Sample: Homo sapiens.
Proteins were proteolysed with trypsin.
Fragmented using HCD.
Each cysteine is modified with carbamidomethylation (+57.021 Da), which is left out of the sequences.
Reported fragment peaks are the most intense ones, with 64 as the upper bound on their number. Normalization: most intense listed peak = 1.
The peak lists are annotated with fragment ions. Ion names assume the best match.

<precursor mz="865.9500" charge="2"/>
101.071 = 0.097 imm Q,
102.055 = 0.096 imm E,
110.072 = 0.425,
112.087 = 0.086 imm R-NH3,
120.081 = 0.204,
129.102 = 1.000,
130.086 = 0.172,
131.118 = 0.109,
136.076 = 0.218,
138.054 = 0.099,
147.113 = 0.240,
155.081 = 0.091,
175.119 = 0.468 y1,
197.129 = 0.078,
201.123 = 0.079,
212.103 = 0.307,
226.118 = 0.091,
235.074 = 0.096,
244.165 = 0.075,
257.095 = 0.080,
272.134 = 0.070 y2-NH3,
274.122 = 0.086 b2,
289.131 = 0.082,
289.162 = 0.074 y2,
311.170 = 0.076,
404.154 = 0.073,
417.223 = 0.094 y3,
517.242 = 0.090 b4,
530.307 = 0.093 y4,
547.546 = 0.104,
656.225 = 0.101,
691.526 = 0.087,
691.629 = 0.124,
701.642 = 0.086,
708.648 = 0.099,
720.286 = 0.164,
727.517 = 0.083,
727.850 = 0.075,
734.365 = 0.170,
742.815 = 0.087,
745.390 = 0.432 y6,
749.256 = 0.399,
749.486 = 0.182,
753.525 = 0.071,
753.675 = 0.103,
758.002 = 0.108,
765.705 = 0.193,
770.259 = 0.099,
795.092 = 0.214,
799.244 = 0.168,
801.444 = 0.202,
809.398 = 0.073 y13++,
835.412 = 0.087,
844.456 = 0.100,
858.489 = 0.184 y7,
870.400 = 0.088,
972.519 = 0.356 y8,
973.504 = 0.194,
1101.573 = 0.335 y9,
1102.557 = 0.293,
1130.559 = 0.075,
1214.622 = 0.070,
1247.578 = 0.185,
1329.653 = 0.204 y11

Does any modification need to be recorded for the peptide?
No.

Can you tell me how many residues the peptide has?
Its length is 14 residues.

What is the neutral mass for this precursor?
The neutral mass is 1729.885 Da, from (m/z − 1.00728) × 2.

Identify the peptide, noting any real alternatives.
ICKDLENLSQIQNR [confident, 99%]

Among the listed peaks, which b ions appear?
b2 and b4.